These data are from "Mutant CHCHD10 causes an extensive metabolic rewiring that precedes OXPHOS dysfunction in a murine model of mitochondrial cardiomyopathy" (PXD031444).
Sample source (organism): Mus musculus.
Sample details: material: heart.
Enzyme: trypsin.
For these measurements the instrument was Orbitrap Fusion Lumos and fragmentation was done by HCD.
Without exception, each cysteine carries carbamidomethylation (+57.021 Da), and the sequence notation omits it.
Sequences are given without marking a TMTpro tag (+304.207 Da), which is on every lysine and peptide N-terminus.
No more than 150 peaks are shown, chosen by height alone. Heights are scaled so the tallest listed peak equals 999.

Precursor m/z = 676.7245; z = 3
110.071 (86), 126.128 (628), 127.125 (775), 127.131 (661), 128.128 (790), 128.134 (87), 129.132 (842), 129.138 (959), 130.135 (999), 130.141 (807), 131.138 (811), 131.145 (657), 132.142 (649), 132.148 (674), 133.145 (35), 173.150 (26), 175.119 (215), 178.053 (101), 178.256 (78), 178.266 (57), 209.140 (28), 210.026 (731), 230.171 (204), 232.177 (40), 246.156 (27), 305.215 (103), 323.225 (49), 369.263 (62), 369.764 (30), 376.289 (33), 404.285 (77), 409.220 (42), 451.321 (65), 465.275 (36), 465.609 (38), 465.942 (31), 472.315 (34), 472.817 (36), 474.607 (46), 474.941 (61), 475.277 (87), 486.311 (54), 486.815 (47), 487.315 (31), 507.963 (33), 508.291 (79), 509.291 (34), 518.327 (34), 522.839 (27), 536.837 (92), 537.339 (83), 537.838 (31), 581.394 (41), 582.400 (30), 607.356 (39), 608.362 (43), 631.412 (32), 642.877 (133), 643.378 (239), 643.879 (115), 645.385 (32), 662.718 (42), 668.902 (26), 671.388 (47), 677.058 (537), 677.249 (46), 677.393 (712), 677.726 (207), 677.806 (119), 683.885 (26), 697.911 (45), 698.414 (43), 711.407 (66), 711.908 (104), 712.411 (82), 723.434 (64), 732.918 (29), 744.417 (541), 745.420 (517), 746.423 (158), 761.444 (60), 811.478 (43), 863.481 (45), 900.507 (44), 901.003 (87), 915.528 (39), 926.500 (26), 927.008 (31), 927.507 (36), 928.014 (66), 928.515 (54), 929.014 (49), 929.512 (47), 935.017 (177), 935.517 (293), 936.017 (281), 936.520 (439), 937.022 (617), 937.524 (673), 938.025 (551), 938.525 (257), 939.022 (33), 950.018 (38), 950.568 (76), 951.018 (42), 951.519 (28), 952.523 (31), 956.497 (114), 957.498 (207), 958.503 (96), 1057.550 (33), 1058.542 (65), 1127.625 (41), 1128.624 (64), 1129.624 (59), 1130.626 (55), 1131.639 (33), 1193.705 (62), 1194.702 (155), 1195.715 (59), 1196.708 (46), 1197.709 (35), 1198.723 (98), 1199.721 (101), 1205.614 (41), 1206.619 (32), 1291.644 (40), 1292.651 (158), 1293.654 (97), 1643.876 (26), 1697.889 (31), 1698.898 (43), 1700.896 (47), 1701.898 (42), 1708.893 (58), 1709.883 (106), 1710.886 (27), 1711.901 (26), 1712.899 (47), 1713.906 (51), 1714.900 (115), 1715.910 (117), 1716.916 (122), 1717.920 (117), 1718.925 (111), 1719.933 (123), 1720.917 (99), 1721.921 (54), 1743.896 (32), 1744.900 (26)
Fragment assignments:
110.071  imm(H)
126.128  reporter
127.125  reporter
127.131  reporter
128.128  reporter
128.134  reporter
129.132  reporter
129.138  reporter
130.135  reporter
130.141  reporter
131.138  reporter
131.145  reporter
132.142  reporter
132.148  reporter
133.145  reporter
175.119  y1
246.156  y2
305.215  whole tag
369.263  b1^2
369.764  b1^2+i
409.220  y3
486.311  b3^2
486.815  b3^2+i
487.315  b3^2+2i
508.291  y4
509.291  y4+i
536.837  b4^2
537.339  b4^2+i
537.838  b4^2+2i
607.356  y5
642.877  b6^2
711.407  b7^2
711.908  b7^2+i
712.411  b7^2+2i
744.417  y6
745.420  y6+i
746.423  y6+2i
956.497  y8
1057.550  y9
1291.644  y11
Likeliest peptide: KSFTPDHVVYAR
Estimated probability: 99%
Next best: none close
Formula: C81[13C]14H148N20[15N]4O24
Error: +3.3 ppm
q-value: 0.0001
Organism: Mus musculus
Measured neutral mass: 2027.152 Da